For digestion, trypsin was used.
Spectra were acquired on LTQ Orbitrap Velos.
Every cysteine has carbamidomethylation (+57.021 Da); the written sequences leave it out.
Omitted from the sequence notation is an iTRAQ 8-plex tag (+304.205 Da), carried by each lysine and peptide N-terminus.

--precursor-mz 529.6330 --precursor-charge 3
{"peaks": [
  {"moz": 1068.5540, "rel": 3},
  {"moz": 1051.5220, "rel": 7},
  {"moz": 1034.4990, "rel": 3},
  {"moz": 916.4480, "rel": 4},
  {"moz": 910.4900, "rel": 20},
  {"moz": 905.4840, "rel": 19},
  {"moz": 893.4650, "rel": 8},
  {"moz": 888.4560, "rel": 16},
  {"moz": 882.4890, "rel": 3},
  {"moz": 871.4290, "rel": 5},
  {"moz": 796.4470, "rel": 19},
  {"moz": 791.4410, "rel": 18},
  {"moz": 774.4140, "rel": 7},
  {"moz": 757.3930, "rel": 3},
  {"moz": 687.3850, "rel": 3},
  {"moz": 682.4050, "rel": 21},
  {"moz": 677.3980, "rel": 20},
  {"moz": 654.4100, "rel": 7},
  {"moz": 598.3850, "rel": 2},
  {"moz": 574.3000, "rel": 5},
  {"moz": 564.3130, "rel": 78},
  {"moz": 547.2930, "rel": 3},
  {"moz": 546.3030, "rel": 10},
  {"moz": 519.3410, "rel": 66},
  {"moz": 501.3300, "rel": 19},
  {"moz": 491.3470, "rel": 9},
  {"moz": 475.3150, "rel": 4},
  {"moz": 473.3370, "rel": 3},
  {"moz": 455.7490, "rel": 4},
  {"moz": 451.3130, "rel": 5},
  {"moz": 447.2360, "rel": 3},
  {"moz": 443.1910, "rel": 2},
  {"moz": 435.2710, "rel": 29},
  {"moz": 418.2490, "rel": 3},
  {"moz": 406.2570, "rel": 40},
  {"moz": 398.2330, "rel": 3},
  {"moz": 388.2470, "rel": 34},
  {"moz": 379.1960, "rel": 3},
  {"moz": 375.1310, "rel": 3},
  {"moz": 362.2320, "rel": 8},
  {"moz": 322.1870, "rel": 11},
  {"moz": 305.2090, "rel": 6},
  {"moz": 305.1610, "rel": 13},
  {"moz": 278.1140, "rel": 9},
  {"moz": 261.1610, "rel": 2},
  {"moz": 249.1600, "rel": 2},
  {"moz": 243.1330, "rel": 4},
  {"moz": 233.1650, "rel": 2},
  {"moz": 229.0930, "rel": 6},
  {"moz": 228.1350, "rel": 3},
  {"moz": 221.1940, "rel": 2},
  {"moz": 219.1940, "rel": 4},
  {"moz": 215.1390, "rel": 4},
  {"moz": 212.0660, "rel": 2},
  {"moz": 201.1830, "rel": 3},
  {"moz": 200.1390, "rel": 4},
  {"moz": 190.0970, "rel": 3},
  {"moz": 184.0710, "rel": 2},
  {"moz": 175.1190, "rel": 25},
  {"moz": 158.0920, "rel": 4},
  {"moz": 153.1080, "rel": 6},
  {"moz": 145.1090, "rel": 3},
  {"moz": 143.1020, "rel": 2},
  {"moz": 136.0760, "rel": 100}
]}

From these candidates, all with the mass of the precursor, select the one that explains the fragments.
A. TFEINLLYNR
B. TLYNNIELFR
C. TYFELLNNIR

It's B: TLYNNIELFR.

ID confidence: 99%
Explained peaks: y1 = 175.12; y2 = 322.19; y3 = 435.27; y4 = 564.31; y5 = 677.40; y6 = 791.44; y7 = 905.48; y8 = 1068.55; b1 = 406.26; b2 = 519.34; b3 = 682.41; b4 = 796.45; b5 = 910.49; y1-NH3 = 158.09; y2-NH3 = 305.16; y3-NH3 = 418.25; y4-H2O = 546.30; y6-NH3 = 774.41; y7-NH3 = 888.46; y8-NH3 = 1051.52; b2-H2O = 501.33; b5-NH3 = 893.47; a2 = 491.35; a3 = 654.41; int(NI-CO) = 200.14; int(IE-CO) = 215.14; int(NI) = 228.14; int(NN) = 229.09; int(LF-CO) = 233.17; int(IE) = 243.13; int(LF) = 261.16; int(YN) = 278.11; imm(Y) = 136.08